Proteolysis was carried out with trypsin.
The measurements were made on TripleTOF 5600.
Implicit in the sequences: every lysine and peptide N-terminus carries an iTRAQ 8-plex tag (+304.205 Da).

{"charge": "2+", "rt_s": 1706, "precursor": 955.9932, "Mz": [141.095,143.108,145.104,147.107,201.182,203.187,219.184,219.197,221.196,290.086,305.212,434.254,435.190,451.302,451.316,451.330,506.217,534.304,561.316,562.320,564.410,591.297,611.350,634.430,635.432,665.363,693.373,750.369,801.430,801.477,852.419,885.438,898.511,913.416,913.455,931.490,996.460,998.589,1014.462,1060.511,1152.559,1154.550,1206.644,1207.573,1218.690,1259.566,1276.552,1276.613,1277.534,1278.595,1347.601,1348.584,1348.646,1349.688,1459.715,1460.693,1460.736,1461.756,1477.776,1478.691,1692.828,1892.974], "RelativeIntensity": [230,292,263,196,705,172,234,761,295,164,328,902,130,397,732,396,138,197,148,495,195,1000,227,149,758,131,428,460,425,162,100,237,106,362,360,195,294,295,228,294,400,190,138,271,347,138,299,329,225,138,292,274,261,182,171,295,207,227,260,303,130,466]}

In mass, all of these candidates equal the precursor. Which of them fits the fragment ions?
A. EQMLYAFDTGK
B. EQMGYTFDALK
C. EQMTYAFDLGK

Chosen: B (EQMGYTFDALK). The b and y ion matches total 7 for A, 13 for B and 7 for C.

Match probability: 0.99
Identified fragments: {"b1": 434.254, "y3": 635.432, "y1": 451.316, "b2": 562.320, "b4": 750.369, "b5": 913.455, "y8": 1218.690, "tag ion": 305.212, "y6": 998.589, "b10": 1460.693, "b6-18": 996.460, "b9": 1347.601, "y10": 1477.776, "a5": 885.438, "y10-17": 1460.736, "y2": 564.410, "y9": 1349.688, "b8-17": 1259.566, "a3": 665.363, "internal TFDA": 435.190}